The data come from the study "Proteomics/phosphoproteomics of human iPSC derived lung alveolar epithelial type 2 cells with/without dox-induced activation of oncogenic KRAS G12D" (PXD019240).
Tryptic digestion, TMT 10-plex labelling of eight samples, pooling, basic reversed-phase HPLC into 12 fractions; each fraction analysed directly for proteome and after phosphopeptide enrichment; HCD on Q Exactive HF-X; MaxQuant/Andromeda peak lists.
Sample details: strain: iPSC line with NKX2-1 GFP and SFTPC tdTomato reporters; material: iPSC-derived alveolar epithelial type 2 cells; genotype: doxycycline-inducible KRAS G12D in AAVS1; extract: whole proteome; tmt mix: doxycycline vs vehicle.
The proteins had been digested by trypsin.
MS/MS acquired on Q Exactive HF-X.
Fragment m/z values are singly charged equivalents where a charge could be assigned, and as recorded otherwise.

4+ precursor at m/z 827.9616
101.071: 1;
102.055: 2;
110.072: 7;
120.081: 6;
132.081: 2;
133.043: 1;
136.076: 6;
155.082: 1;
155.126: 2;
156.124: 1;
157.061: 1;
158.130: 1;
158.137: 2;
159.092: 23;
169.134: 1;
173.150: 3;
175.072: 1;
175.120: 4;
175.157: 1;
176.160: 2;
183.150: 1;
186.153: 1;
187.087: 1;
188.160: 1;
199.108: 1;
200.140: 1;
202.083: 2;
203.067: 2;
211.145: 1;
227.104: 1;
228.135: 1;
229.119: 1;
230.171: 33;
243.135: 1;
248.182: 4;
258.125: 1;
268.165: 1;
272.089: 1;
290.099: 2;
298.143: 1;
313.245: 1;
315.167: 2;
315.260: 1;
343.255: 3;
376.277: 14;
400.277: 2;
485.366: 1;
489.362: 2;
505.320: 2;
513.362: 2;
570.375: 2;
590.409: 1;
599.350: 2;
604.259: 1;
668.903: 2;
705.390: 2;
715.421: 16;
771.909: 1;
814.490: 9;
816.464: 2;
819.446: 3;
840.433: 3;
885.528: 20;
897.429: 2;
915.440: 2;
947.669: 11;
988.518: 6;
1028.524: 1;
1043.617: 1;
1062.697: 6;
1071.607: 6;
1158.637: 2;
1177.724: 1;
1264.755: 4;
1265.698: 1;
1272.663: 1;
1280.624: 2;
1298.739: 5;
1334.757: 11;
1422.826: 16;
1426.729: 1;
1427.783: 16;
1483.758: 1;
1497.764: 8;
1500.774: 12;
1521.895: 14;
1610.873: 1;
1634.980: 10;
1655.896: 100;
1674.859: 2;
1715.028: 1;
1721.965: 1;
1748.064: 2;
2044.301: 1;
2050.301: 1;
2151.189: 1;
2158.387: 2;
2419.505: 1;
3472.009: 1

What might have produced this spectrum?
[+229.1629]-LGISDVAWSSDSNLLVSASDDK[+229.1629]TLK[+229.1629] (0.99)

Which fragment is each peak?
376.28 y1
489.36 y2
590.41 y3
947.67 y4
1062.70 y5
1177.72 y6
1264.76 y7
1422.83 y9
1521.90 y10
1634.98 y11
1748.06 y12
2151.19 y16
343.26 b1
400.28 b2
513.36 b3
715.42 b5
814.49 b6
885.53 b7
1071.61 b8
1158.64 b9
1674.86 b14
315.26 a1
485.37 a3
1043.62 a8
272.09 int. SSD-H2O
290.10 int. SSD
315.17 int. SNL
159.09 imm. W
230.17 cleaved tag

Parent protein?
WD repeat-containing protein 5 (WDR5, P61964), residues 88 to 112.

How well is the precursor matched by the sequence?
The calculated value is m/z 827.9603, and the resulting error is +1.6 ppm.

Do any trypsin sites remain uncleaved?
Yes, 1; the enzyme did not cut after K22.

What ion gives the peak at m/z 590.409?
m/z 590.409 = y3; the last 3 residues (TLK), charge 1+.